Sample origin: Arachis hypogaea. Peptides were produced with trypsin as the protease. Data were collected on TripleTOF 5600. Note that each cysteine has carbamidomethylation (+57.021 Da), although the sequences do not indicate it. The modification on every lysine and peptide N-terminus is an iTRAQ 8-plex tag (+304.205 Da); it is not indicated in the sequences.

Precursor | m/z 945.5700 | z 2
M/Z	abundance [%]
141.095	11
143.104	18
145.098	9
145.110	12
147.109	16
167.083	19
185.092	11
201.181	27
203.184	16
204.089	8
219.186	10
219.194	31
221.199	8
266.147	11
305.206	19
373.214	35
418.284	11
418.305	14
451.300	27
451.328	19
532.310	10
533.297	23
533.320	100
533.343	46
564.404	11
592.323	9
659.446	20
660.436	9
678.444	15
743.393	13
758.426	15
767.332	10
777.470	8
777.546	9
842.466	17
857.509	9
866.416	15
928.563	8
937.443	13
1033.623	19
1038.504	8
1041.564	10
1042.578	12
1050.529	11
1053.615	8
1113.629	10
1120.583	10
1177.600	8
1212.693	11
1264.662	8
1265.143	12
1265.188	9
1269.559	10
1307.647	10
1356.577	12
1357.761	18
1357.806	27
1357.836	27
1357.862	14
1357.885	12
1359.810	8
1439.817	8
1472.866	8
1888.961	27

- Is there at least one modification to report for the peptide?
  The answer is no.

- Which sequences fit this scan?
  {"LDPQVAGGAVNLK": "99%"}

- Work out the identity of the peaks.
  {"533.320": "b2+", "564.404": "y2+", "660.436": "y3-H2O+", "678.444": "y3+", "758.426": "b4+", "857.509": "b5+", "1033.623": "y8+", "1042.578": "b8+", "1113.629": "b9+", "1212.693": "b10+", "1357.806": "y11+", "1439.817": "b12+", "1472.866": "y12+"}